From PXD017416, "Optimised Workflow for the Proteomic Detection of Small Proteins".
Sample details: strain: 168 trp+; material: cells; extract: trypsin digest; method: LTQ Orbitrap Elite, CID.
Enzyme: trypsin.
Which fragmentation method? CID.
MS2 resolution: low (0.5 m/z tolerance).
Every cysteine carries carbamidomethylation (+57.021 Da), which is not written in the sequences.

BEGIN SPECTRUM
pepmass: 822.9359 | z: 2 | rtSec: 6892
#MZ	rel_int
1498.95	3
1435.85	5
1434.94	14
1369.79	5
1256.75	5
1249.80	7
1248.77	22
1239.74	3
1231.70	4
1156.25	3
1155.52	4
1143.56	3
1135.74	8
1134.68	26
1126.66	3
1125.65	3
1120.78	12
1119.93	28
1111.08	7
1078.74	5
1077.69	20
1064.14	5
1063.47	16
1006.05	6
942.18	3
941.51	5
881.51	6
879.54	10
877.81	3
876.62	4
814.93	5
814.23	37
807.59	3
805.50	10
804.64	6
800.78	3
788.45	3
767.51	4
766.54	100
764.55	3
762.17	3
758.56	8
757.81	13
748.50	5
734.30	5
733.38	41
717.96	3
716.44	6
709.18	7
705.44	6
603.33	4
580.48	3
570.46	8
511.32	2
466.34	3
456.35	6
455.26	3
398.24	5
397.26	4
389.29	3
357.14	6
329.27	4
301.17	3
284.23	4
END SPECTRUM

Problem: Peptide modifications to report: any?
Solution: No.

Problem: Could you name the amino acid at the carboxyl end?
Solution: K (lysine).

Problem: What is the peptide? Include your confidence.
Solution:
1) IPWNGPVDYTLLEK (very strong)

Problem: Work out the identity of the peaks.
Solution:
- 389.29: y(3)
- 603.33: y(5)
- 766.54: y(6)
- 881.51: y(7)
- 1077.69: y(9)
- 1134.68: y(10)
- 1248.77: y(11)
- 1434.94: y(12)
- 717.96: y(12)(2+)
- 397.26: b(3)
- 511.32: b(4)
- 764.55: b(7)
- 879.54: b(8)
- 1143.56: b(10)
- 1256.75: b(11)
- 1369.79: b(12)
- 1498.95: b(13)
- 748.50: y(6)-18
- 1231.70: y(11)-17
- 1125.65: b(10)-18
- 1239.74: b(11)-17
- 814.23: precursor-18(2+)
- 767.51: y(6)+i
- 1078.74: y(9)+i
- 1135.74: y(10)+i
- 1249.80: y(11)+i
- 1435.85: y(12)+i

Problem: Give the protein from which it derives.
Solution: Intracellular iron chaperone frataxin (fra, Q797E6), residues 92 to 105.

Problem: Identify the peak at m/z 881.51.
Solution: At m/z 881.51: y(7), corresponding to the last 7 residues (DYTLLEK), charge 1+.